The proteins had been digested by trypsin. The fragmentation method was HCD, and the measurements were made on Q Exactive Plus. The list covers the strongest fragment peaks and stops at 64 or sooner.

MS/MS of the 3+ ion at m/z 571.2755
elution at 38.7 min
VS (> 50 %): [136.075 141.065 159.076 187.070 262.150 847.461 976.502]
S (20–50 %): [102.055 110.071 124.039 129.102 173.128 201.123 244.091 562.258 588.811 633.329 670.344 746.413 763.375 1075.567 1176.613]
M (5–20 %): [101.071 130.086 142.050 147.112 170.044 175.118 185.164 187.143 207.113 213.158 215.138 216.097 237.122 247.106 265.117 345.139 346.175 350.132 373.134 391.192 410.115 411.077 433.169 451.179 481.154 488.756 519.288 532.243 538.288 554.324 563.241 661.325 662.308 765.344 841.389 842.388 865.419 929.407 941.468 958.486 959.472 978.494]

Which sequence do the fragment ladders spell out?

Precursor m/z = 571.2755, charge = 3+, neutral mass = 1710.805 Da.

Starting from water plus a proton (19.018), the y series reads from the C-terminus:
y1 175.118: +156.100 = R
y2 262.150: +87.032 = S
y3 391.192: +129.042 = E
y4 519.288: +128.096 = K
y5 633.329: +114.041 = N
y6 746.413: +113.084 = L/I
y7 847.461: +101.048 = T
y8 976.502: +129.041 = E
y9 1075.567: +99.065 = V
y10 1176.613: +101.046 = T
From: last y ion; to: whole peptide (MH+); difference: 535.20 = unidentified residues

b-ion ladder, read starting at the N-terminus, from a single proton (1.007):
b? 187.070: +186.063 = a gap (could be W, or A + D, or E + G, in either order)
b? 244.091: +57.021 = G
b? 373.134: +129.043 = E

Joining the ladders at b 373.134 and y 1176.613: 163.07 = Y

Sequence with mass gaps: {186.063}GEYTVETLNKESR. Mass does not tell L from I, so L stands for either.

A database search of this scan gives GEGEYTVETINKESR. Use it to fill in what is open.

Gap 186.063 -> GE (186.064)
Peptide mass: 1710.806 Da (calculated).

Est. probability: 99%
Assignments: imm(E) = 102.06; imm(Y) = 136.08; a2 = 159.08; internal TV-CO = 173.13; y1 = 175.12; b2 = 187.07; internal TI-CO = 187.14; internal TV = 201.12; internal TI = 215.14; a3 = 216.10; internal YT-CO = 237.12; b3 = 244.09; internal YT-H2O = 247.11; y2 = 262.15; internal YT = 265.12; a4 = 345.14; internal GEY = 350.13; b4 = 373.13; y3 = 391.19; internal GEYT = 451.18; y8++ = 488.76; y4 = 519.29; y9++ = 538.29; y10++ = 588.81; y5 = 633.33; y11++ = 670.34; y6 = 746.41; y13++ = 763.38; y7 = 847.46; y8-H2O = 958.49; y8-NH3 = 959.47; y8 = 976.50; y9 = 1075.57; y10 = 1176.61